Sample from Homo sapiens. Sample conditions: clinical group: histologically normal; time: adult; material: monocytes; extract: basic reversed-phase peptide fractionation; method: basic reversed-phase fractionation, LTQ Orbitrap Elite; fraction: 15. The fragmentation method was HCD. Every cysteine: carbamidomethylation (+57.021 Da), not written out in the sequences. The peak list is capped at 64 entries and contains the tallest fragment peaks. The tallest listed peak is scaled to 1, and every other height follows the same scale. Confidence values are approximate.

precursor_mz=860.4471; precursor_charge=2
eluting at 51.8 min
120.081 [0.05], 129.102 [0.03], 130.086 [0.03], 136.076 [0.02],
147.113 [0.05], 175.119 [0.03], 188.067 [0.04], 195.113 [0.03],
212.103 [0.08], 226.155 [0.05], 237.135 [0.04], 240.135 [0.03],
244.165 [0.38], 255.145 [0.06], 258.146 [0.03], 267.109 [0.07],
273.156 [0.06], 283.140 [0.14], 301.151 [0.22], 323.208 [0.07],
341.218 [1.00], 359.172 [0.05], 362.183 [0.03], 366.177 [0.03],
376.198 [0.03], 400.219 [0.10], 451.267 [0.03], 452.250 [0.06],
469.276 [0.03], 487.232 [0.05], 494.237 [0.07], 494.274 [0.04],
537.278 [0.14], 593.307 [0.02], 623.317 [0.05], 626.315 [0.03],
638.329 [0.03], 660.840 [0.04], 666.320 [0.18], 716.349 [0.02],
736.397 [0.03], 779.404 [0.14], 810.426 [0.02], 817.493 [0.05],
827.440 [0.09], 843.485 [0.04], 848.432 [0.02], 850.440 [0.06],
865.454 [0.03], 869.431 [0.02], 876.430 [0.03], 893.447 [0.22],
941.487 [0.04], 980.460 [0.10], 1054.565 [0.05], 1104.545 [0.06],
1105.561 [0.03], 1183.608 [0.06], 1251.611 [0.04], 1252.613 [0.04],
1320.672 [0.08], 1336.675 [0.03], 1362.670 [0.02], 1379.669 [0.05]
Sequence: [+43.0058]-GSIVHELNPNFQPPK (0.99)
PTMs: carbamylation on the N-terminus
Protein: Asparagine--tRNA ligase, cytoplasmic (NARS1, O43776)
Protein positions: 371-385
Order not fixed by the main ion series: P9-N10
Assigned peaks:
120.081 [0.05] Imm-F, 129.102 [0.03] y1-H2O, 130.086 [0.03] y1-NH3, 136.076 [0.02] unassigned,
147.113 [0.05] y1, 175.119 [0.03] unassigned, 188.067 [0.04] b2, 195.113 [0.03] int(PP),
212.103 [0.08] int(NP), 226.155 [0.05] y2-H2O, 237.135 [0.04] int(VH), 240.135 [0.03] unassigned,
244.165 [0.38] y2, 255.145 [0.06] unassigned, 258.146 [0.03] unassigned, 267.109 [0.07] int(HE),
273.156 [0.06] a3, 283.140 [0.14] b3-H2O, 301.151 [0.22] b3, 323.208 [0.07] y3-H2O,
341.218 [1.00] y3, 359.172 [0.05] int(PNF), 362.183 [0.03] unassigned, 366.177 [0.03] int(VHE),
376.198 [0.03] unassigned, 400.219 [0.10] b4, 451.267 [0.03] y4-H2O, 452.250 [0.06] y4-NH3,
469.276 [0.03] y4, 487.232 [0.05] int(PNFQ), 494.237 [0.07] int(HELN), 494.274 [0.04] unassigned,
537.278 [0.14] b5, 593.307 [0.02] unassigned, 623.317 [0.05] unassigned, 626.315 [0.03] b11^2,
638.329 [0.03] a6, 660.840 [0.04] y11^2, 666.320 [0.18] b6, 716.349 [0.02] unassigned,
736.397 [0.03] unassigned, 779.404 [0.14] b7, 810.426 [0.02] y14^2, 817.493 [0.05] unassigned,
827.440 [0.09] y7, 843.485 [0.04] unassigned, 848.432 [0.02] unassigned, 850.440 [0.06] unassigned,
865.454 [0.03] a8, 869.431 [0.02] unassigned, 876.430 [0.03] unassigned, 893.447 [0.22] b8,
941.487 [0.04] y8, 980.460 [0.10] unassigned, 1054.565 [0.05] y9, 1104.545 [0.06] b10,
1105.561 [0.03] unassigned, 1183.608 [0.06] y10, 1251.611 [0.04] b11, 1252.613 [0.04] b11+i,
1320.672 [0.08] y11, 1336.675 [0.03] unassigned, 1362.670 [0.02] unassigned, 1379.669 [0.05] b12